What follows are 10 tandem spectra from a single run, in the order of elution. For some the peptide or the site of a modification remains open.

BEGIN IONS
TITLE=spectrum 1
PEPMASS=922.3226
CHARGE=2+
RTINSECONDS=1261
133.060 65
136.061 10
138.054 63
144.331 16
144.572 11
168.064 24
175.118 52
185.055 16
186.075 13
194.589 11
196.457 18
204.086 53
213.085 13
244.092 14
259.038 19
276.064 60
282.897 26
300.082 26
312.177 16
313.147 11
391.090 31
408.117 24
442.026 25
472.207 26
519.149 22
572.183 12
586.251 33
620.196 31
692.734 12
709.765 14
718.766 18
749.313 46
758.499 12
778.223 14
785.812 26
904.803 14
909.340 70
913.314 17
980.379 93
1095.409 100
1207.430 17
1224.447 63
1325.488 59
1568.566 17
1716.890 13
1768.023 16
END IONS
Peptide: none found

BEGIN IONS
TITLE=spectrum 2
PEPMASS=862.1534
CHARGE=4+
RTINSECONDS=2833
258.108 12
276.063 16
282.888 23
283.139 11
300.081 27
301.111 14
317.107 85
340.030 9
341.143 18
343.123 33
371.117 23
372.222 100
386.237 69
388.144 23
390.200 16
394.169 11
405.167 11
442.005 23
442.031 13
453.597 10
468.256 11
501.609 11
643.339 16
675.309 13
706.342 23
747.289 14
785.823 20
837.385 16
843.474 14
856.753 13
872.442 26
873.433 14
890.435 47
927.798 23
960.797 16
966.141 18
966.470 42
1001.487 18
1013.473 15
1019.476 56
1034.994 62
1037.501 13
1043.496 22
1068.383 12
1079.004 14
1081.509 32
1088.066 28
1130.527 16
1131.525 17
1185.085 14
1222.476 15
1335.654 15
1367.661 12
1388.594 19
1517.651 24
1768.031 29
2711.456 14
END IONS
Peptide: not identified

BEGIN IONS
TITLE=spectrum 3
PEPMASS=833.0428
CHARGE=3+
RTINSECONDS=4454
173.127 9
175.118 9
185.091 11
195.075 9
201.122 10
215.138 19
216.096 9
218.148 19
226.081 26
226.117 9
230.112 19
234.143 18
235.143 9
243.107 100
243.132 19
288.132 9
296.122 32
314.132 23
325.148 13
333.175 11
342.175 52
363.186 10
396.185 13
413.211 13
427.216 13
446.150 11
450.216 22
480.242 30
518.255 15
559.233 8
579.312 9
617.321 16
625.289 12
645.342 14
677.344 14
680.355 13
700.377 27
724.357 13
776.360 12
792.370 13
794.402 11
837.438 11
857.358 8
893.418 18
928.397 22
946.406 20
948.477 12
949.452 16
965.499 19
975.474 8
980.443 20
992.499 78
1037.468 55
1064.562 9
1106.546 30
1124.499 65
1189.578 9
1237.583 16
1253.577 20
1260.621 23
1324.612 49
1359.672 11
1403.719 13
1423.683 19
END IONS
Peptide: not identified

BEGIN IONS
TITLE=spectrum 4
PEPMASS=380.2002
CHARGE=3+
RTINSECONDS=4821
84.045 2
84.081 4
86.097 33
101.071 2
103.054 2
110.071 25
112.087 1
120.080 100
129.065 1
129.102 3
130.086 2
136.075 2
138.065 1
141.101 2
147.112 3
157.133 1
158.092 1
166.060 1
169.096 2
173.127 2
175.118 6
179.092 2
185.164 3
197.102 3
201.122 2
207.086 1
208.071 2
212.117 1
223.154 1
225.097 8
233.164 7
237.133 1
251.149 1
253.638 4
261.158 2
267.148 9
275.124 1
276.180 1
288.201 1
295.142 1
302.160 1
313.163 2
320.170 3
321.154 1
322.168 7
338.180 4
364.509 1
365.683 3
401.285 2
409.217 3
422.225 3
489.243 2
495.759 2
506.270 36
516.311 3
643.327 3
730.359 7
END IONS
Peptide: FFLSHPAYR at M+1 (strong)
Explained intensity: 86% | Residues whose order the peaks leave open: none
Ion assignments: imm(L/I) 86.097, imm(H) 110.071, imm(R-17) 112.087, imm(F) 120.080, imm(Y) 136.075, internal PA-28 141.101, y1-17 158.092, internal PA 169.096, internal LS-28 173.127, y1 175.118, internal SH-28 197.102, internal LS 201.122, internal SH-18 207.086, internal SH 225.097, internal FL-28 233.164, y4^2 253.638, internal FL 261.158, a2 267.148, b2 295.142, y2-18 320.170, y2-17 321.154, y5^2 322.168, y2 338.180, y6^2 365.683, y3 409.217, y7^2 422.225, y4-17 489.243, y8^2 495.759, y4 506.270, y5 643.327, y6 730.359

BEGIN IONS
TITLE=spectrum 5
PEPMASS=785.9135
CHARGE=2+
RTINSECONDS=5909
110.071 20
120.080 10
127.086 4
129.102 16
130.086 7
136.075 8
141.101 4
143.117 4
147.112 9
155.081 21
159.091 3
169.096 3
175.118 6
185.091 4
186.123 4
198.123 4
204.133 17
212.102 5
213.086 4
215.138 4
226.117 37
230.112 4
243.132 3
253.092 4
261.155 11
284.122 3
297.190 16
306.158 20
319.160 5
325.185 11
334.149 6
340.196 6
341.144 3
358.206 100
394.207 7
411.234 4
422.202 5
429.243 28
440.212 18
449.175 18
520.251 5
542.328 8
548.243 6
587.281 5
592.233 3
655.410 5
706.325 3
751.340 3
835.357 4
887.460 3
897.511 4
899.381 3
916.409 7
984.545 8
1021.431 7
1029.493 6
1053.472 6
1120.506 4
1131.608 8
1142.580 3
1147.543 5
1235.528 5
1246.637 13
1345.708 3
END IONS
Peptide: not identified

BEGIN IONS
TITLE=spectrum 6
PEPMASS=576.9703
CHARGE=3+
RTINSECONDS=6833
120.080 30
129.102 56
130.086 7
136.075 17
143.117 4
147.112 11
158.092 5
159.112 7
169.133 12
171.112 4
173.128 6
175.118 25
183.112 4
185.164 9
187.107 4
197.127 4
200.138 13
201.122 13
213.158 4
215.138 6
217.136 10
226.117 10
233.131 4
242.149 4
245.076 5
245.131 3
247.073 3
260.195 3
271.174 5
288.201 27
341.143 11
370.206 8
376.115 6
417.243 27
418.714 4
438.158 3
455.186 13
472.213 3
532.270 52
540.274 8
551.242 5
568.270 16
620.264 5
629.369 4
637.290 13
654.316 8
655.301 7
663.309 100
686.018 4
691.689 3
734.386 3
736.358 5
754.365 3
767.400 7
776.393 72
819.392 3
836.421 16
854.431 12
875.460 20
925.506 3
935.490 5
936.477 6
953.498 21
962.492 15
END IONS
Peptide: unassigned

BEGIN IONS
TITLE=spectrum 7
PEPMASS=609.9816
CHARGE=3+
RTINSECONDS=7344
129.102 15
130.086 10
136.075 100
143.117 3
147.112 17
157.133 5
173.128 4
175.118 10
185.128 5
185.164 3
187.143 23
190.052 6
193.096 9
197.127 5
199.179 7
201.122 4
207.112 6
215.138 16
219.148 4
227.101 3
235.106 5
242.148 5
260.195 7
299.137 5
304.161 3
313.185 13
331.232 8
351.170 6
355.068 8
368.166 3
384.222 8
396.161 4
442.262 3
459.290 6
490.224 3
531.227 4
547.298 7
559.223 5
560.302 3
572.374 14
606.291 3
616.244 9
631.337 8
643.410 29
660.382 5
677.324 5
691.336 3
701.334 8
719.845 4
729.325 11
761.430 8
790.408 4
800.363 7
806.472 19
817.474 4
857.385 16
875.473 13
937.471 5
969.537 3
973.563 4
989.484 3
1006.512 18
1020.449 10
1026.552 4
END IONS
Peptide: not identified

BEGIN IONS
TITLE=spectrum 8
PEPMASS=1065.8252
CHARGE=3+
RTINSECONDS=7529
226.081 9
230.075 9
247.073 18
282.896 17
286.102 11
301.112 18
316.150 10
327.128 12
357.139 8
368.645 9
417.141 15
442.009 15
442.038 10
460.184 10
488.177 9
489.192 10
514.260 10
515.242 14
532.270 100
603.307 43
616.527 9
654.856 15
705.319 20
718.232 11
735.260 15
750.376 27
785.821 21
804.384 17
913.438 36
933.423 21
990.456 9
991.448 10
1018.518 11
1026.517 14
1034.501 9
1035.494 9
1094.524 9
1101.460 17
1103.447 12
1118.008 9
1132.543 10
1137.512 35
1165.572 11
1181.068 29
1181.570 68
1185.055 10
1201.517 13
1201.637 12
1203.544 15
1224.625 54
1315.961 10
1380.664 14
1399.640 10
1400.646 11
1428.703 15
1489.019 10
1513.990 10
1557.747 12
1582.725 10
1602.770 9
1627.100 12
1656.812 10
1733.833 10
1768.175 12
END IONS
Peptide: not identified

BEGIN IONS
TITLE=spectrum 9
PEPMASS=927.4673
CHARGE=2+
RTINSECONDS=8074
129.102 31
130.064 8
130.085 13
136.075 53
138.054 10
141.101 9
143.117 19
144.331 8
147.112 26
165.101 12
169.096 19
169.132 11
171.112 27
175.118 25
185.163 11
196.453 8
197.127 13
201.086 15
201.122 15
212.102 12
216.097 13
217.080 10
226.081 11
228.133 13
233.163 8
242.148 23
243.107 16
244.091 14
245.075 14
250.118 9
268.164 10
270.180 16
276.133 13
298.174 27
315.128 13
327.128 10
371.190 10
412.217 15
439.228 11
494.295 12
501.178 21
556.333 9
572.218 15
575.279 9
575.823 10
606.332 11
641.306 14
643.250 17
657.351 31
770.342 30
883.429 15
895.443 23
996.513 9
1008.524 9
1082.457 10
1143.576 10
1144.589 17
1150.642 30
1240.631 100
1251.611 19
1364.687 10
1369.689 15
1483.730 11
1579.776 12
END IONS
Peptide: unassigned

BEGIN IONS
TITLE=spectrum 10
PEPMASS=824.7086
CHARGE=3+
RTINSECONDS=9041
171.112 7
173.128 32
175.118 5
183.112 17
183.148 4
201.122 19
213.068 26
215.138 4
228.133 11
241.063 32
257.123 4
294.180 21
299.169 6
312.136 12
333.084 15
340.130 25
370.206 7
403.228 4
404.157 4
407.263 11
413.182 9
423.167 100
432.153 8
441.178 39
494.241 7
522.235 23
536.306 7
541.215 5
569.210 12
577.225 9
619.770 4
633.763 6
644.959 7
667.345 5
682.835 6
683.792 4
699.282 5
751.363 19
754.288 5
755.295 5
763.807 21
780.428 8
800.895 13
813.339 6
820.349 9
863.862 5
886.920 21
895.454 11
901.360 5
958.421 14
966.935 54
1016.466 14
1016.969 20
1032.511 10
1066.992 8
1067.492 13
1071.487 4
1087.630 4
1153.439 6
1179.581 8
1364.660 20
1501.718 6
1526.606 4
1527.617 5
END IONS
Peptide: unidentified

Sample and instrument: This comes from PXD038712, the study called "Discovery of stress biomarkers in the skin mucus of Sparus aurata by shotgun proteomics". The sample analysed here came from Sparus aurata. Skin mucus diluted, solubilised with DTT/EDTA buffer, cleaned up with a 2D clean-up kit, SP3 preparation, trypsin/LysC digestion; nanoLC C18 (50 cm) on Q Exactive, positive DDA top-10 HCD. The sample: material: skin mucus; treatment: hypoxia. enzyme=trypsin. The instrument in this experiment was Q Exactive.